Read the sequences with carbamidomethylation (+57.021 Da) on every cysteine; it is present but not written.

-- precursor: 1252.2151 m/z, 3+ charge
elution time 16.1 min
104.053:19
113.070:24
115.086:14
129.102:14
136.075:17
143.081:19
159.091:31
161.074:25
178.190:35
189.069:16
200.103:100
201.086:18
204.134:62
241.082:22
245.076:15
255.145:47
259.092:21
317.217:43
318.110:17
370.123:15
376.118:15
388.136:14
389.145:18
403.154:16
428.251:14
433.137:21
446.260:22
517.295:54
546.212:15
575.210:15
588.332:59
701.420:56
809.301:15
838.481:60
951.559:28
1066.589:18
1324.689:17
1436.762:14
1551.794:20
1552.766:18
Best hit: AAGMEDFSAEEEESWYDQQDLEQDLHLAAELGK
Estimated probability: 90%
Next best: none
Calculated mass: 3753.6264 Da
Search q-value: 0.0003
Residues the ladder does not order: M4-D6, F7-S8, A9-Q19, L21-Q23, G32-K33
Labelled peaks:
immonium M: 104.053
a2: 115.086
y1-18: 129.102
immonium Y: 136.075
b2: 143.081
immonium W: 159.091
internal GM-28: 161.074
internal GM: 189.069
b3: 200.103
internal AE: 201.086
y2: 204.134
internal EE-18: 241.082
internal ED: 245.076
internal EE: 259.092
y3: 317.217
internal GME: 318.110
internal EEE-18: 370.123
internal MED: 376.118
internal EEE: 388.136
internal AGME: 389.145
y4-18: 428.251
internal GMED: 433.137
y4: 446.260
y5: 517.295
b6: 575.210
y6: 588.332
y7: 701.420
b8: 809.301
y8: 838.481
y9: 951.559
y10: 1066.589
y13: 1436.762
y14: 1551.794

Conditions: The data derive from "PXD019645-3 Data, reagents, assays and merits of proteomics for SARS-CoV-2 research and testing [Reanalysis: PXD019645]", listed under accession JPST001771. Sample conditions: material: cells. Cleavage enzyme: trypsin. Source instrument: Orbitrap Fusion Lumos.